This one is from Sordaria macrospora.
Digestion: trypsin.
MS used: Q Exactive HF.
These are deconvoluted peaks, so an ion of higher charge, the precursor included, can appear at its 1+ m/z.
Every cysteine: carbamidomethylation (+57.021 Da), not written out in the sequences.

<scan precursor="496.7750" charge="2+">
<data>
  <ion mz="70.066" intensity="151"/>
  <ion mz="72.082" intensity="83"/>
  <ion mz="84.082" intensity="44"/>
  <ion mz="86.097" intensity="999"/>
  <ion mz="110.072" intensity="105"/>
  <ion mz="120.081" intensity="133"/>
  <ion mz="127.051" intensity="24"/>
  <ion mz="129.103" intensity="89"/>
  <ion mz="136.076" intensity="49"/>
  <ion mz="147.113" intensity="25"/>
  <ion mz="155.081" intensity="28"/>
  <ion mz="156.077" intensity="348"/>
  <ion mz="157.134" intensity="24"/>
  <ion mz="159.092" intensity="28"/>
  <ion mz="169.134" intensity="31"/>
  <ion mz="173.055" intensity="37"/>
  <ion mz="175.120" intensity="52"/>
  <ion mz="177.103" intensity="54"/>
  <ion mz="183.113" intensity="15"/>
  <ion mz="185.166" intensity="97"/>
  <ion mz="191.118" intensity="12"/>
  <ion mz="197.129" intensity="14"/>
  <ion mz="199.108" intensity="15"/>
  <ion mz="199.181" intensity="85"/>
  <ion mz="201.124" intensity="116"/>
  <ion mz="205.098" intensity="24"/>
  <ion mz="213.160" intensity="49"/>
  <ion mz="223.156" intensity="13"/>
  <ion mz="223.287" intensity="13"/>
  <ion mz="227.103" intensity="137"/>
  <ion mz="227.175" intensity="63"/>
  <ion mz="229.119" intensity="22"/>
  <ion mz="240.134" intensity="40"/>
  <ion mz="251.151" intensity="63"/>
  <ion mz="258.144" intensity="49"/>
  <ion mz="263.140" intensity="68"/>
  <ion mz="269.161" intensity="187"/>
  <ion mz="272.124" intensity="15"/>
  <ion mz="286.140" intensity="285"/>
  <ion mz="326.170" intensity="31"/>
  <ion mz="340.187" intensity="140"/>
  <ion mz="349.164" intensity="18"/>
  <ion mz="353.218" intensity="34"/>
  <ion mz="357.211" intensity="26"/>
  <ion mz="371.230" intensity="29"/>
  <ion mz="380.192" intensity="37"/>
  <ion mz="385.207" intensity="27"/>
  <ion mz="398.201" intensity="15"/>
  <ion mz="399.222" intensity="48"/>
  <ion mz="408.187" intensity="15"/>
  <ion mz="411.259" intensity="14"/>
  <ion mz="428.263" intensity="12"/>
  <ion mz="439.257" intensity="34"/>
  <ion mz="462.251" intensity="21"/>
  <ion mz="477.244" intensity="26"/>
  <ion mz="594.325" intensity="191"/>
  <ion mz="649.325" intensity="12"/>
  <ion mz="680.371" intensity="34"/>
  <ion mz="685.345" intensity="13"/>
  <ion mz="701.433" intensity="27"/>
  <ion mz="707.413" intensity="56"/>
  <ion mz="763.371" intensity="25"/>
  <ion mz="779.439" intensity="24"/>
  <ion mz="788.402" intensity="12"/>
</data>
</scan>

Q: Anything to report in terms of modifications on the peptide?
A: None to report.

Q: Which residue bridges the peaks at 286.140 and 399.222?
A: The distance between the peaks is 113.082, which fits the residue mass of leucine or isoleucine (L/I), 113.084.

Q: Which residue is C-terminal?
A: H, histidine.

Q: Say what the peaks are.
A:
- 156.077: y1 +H
- 269.161: y2 +L
- 398.201: y3 +E
- 594.325: y5 +VP
- 707.413: y6 +I
- 173.055: b2 +GD
- 286.140: b3 +I
- 399.222: b4 +I
- 251.151: y2-H2O
- 380.192: y3-H2O
- 477.244: y4-H2O
- 258.144: a3
- 371.230: a4
- 169.134: internal-VP-CO
- 185.166: internal-IV-CO
- 197.129: internal-VP
- 199.108: internal-PE-CO
- 199.181: internal-II-CO
- 201.124: internal-DI-CO
- 213.160: internal-IV
- 227.103: internal-PE
- 227.175: internal-II
- 229.119: internal-DI
- 326.170: internal-VPE
- 340.187: internal-PEL
- 439.257: internal-IVPE
- 70.066: Imm-P
- 72.082: Imm-V
- 86.097: Imm-L/I
- 110.072: Imm-H

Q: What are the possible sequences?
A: GDIIVPELH
Reliability: almost certain

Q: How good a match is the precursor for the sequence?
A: With a calculated m/z of 496.7742, the error comes to +1.6 ppm.

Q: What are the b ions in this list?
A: b2, b3 and b4.

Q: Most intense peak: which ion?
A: m/z 86.097, ion Imm-L/I, the immonium ion of leucine or isoleucine.

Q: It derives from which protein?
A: Pyruvate carboxylase (SMACR_05967, A0A8S8ZUM7), residues 489 to 497.